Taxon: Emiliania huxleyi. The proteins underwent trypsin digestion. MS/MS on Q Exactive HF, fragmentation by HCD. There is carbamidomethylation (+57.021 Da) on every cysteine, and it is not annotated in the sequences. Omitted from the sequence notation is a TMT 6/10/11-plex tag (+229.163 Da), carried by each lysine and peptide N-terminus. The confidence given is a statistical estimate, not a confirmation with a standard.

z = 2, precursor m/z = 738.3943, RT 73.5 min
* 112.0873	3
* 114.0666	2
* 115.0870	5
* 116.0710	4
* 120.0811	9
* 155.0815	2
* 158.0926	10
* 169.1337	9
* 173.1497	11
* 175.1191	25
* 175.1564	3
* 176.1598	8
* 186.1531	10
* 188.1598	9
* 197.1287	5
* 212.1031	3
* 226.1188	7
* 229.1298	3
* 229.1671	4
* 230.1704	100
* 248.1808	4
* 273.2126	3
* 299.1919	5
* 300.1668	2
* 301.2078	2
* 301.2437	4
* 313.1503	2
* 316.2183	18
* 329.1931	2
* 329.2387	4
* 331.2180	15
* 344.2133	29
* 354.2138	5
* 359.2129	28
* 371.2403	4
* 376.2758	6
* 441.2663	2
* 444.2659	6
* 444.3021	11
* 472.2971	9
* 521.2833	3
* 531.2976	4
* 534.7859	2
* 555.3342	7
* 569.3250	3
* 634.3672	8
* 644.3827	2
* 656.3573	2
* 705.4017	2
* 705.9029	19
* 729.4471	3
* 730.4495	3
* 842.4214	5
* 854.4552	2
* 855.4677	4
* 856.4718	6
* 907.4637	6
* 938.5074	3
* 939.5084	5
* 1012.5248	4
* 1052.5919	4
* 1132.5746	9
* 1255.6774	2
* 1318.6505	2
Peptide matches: {"NPQSGELGFAAR": "near certain, 99%"}
Molecular formula: C61[13C]4H103N18[15N]O20; Theoretical neutral mass: 1474.7731 Da; Precursor error: +0.6 ppm; Bond coverage: 8 of 11; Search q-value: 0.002; Stretches of unproven order: G5-E6, F9-A11
Peak annotations: {"y1": 175.1191, "y5": 521.2833, "y6": 634.3672, "y9": 907.4637, "y11": 1132.5746, "b1": 344.2133, "b2": 441.2663, "b3": 569.3250, "b4": 656.3573, "b6": 842.4214, "b8": 1012.5248, "y1-NH3": 158.0926, "y2-NH3": 229.1298, "y3-NH3": 300.1668, "a1": 316.2183, "PQS internal": 313.1503, "imm(R-NH3)": 112.0873, "imm(F)": 120.0811, "cleaved tag": 230.1704}